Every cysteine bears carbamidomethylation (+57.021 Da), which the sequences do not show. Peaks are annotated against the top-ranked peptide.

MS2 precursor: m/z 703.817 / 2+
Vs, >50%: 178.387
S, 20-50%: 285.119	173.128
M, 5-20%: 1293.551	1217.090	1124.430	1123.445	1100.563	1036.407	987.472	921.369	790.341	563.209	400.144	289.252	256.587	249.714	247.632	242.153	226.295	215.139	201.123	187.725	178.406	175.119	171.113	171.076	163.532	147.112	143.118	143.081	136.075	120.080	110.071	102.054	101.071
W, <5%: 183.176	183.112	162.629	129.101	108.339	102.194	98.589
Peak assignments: y2 +HE (285.119), y3 +D (400.144), y4 +Y (563.209), y6 +NL (790.341), y7 +M (921.369), y8 +D (1036.407), y9 +S (1123.445), y11 +GL (1293.551), b2 +LG (171.113), a2 (143.118), immonium E (102.054), immonium H (110.071), immonium Y (136.075)
Shortlist:
1) LGLSDMNLYDHE, probability 99%
Modified residues: none
Elemental formula: C60H91N15O22S
Monoisotopic mass: 1405.6184 Da
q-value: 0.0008
Protein's organism: Homo sapiens
Neutral mass: 1405.619 Da
Peptide ends: one end was not made by the enzyme

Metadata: Species of origin: Homo sapiens. Sample conditions: material: facial skin (microdermabrasion sample). Protease: trypsin. Fragment spectra were generated by HCD and measured on Orbitrap Fusion Lumos.